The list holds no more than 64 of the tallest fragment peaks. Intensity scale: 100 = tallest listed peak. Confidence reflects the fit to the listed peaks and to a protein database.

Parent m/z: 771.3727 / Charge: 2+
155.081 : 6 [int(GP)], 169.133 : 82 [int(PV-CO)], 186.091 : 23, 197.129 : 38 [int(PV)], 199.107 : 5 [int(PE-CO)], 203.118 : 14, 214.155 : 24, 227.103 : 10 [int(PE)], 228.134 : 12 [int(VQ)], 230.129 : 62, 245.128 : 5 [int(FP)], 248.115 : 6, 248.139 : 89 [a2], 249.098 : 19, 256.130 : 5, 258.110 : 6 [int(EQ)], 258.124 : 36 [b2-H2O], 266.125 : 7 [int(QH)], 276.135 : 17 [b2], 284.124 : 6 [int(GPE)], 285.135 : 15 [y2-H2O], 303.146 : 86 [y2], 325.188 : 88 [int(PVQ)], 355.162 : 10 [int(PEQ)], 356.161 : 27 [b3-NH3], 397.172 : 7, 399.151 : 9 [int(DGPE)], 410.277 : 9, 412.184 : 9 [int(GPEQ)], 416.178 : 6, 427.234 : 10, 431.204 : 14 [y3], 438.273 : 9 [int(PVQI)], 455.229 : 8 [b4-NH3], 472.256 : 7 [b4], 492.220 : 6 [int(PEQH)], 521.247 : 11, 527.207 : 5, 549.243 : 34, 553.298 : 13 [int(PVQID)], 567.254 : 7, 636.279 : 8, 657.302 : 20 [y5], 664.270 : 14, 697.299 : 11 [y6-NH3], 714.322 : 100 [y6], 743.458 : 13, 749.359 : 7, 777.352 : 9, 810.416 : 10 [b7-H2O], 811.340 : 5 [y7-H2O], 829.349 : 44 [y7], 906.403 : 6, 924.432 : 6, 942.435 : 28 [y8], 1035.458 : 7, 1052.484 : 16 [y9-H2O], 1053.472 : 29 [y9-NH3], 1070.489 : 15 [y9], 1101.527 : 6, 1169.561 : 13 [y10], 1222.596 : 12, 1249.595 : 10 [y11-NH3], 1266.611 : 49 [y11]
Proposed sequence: QFPVQIDGPEQHF
Estimated probability: 99%
Chemical formula: C71H100N18O21 | Mass error: -0.1 ppm | Explained intensity: 75% | Bond coverage: 9 of 12 | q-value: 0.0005 | Source protein: Ig-like domain-containing protein (zig-11, Q9BPN5) | Observed mass: 1540.731 Da

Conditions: Source organism: Caenorhabditis elegans. Recorded for this sample: strain: syp-4::ha(ie29); gfp::cosa-1(meIs8); genotype: HA-tagged SYP-4, GFP-tagged COSA-1; material: meiotic nuclei from germline; time: young adult (48 hours after L1); medium: peptone-enriched nematode growth medium with E. coli OP50; treatment: bait: anti-HA antibody (SYP-4::HA); extract: anti-HA immunoprecipitation, in-gel digestion. Digestion was done with chymotrypsin.